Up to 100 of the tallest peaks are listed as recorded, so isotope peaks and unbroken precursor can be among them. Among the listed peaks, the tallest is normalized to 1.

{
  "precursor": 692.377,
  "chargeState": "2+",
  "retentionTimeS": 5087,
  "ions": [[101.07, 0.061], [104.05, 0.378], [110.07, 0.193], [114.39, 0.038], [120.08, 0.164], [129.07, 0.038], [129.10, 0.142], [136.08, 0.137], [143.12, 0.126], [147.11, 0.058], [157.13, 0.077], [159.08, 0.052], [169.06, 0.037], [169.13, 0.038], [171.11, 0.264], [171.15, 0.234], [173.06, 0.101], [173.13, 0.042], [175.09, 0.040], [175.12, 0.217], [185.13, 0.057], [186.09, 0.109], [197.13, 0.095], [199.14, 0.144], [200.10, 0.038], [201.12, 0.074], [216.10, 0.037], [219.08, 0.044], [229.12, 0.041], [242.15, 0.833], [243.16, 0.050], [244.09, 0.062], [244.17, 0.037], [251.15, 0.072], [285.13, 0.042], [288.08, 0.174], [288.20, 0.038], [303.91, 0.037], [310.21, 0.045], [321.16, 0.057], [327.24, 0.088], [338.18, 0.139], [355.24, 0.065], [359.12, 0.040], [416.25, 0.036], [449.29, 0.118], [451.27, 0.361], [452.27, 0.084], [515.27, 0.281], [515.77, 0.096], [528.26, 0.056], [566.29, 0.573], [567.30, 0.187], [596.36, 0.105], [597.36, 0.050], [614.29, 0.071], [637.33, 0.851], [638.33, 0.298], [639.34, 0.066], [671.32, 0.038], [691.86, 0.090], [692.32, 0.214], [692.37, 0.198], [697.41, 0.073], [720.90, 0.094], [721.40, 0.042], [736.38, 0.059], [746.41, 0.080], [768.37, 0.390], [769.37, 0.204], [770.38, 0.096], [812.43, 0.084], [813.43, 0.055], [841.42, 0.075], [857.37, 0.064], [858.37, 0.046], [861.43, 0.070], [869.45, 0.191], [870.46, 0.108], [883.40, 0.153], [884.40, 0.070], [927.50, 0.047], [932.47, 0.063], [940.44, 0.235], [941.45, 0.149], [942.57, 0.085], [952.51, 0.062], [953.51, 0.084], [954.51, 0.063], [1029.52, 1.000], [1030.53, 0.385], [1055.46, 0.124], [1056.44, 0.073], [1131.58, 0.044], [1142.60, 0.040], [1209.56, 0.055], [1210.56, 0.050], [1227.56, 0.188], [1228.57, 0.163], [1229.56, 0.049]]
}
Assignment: GIALPADTVEELR (high)
Modifications: none
Formula: C60H102N16O21
Backbone bonds with an ion: 8 of 12
From protein: Adenosine deaminase (Ada, P03958)
Stretches of unproven order: G1-I2, T8-E11
Fragment matches: [(143.12, "a2"), (171.11, "b2"), (175.12, "y1"), (242.15, "b3"), (243.16, "b3 iso1"), (288.20, "y2"), (327.24, "a4"), (355.24, "b4"), (515.27, "y9++"), (515.77, "y9++ iso1"), (746.41, "y6"), (861.43, "y7"), (932.47, "y8"), (1029.52, "y9"), (1030.53, "y9 iso1"), (1142.60, "y10")]

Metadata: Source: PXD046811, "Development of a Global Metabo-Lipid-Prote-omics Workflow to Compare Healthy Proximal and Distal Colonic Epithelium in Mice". The sample is from Mus musculus. The sample: genotype: wild type; health: healthy. The sample was digested using trypsin. How were the spectra acquired? On Q Exactive HF-X, using HCD.